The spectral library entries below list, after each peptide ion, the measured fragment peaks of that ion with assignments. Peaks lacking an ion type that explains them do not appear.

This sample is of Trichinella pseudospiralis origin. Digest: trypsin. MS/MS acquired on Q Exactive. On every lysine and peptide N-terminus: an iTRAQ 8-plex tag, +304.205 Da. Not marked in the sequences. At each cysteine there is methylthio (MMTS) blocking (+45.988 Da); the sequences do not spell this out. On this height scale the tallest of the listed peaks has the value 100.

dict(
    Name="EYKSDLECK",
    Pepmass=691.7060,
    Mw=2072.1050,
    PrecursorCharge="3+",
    Mz=[102.055, 136.075, 305.209, 434.250, 451.312, 515.308, 558.822, 597.314, 600.307, 616.335, 737.402, 842.432],
    ab=[10, 33, 54, 100, 69, 14, 10, 36, 42, 90, 10, 33],
    assignment=["imm(E)", "imm(Y)", "whole tag", "b1", "y1", "b3^2+", "b4^2+", "b2", "y2", "b5^2+", "b7^2+", "y4"]
)
P(correct): 0.99

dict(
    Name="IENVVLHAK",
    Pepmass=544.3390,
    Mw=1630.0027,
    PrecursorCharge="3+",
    Mz=[102.055, 110.071, 181.108, 209.102, 251.149, 305.208, 330.205, 386.747, 390.297, 418.291, 451.312, 522.349, 547.332, 555.323, 659.408, 661.375, 732.448, 760.444, 772.489, 859.509, 972.595],
    ab=[3, 100, 3, 4, 8, 16, 29, 6, 3, 31, 38, 40, 18, 3, 21, 62, 10, 40, 10, 25, 11],
    assignment=["imm(E)", "imm(H)", "internal-HA-CO", "internal-HA", "internal-LH", "whole tag", "y3^2+", "y4^2+", "a1", "b1", "y1", "y2", "b2", "b7^2+", "y3", "b3", "a4", "b4", "y4", "b5", "b6"]
)
P(correct): 0.99

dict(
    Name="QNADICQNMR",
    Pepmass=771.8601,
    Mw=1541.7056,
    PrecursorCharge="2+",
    Mz=[101.071, 158.091, 175.118, 305.208, 306.155, 403.171, 433.269, 547.309, 697.256, 733.373, 763.332, 810.338, 925.365, 1093.422, 1110.440],
    ab=[12, 19, 100, 43, 12, 17, 59, 13, 14, 53, 12, 98, 21, 14, 47],
    assignment=["imm(Q)", "y1-NH3", "y1", "whole tag", "y2", "y3-NH3", "b1", "b2", "y5", "b4", "precursor-NH3^2+", "y6", "y7", "y9-NH3", "y9"]
)
P(correct): 0.99

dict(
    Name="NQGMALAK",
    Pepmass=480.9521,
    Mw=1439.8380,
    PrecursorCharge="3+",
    Mz=[101.071, 104.053, 157.133, 185.128, 305.209, 419.250, 451.313, 522.351, 547.308, 587.303, 604.329, 635.432, 706.471, 707.374, 718.344, 735.371, 806.407],
    ab=[15, 43, 17, 10, 19, 45, 82, 79, 18, 5, 100, 17, 5, 13, 4, 49, 41],
    assignment=["imm(Q)", "imm(M)", "internal-AL-CO", "internal-AL", "whole tag", "b1", "y1", "y2", "b2", "b3-NH3", "b3", "y3", "y4", "a4", "b4-NH3", "b4", "b5"]
)
P(correct): 0.99